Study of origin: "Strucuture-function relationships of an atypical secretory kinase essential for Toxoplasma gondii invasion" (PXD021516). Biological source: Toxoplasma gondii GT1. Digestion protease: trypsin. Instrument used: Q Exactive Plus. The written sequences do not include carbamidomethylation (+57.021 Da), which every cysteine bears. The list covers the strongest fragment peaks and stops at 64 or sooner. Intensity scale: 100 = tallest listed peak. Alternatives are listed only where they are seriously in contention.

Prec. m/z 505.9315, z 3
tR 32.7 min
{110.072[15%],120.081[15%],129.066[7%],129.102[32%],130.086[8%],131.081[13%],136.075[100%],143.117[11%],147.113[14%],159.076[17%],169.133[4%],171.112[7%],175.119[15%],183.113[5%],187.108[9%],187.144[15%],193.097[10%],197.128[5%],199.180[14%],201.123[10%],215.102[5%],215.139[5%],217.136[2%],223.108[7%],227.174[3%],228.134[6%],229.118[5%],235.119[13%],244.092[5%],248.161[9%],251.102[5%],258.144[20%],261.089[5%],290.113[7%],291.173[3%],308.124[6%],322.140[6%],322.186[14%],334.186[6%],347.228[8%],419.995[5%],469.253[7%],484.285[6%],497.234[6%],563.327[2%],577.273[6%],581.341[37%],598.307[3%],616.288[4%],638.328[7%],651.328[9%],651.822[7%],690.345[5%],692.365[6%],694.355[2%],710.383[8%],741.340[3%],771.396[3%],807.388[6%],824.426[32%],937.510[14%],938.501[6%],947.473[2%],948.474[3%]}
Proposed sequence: TGYSGLINEPHVTK, 99%
Theoretical neutral mass: 1514.7729 Da
Mass error: -0.2 ppm
Bond coverage: 10 of 13
Protein match: Transmembrane protein (TGGT1_246580, S7W9K2)
Protein positions: 145-158
Species: Toxoplasma gondii
Precursor neutral mass: 1514.773 Da
Residues whose order the peaks leave open: T1-G2, S4-L6
Fragment matches:
110.072 → imm(H)
129.102 → y1-H2O
130.086 → y1-NH3
131.081 → a2
136.075 → imm(Y)
143.117 → internal GL-CO
147.113 → y1
159.076 → b2
171.112 → internal GL
183.113 → internal VT-H2O
199.180 → internal LI-CO
201.123 → internal VT
223.108 → internal YS-CO
227.174 → internal LI
228.134 → internal IN
235.119 → internal PH
244.092 → internal NE
248.161 → y2
251.102 → internal YS
258.144 → internal SGL
290.113 → internal GYS-H2O
291.173 → y5++
308.124 → internal GYS
322.140 → b3
334.186 → internal PHV
347.228 → y3
484.285 → y4
563.327 → y5-H2O
581.341 → y5
692.365 → b7
710.383 → y6
824.426 → y7
937.510 → y8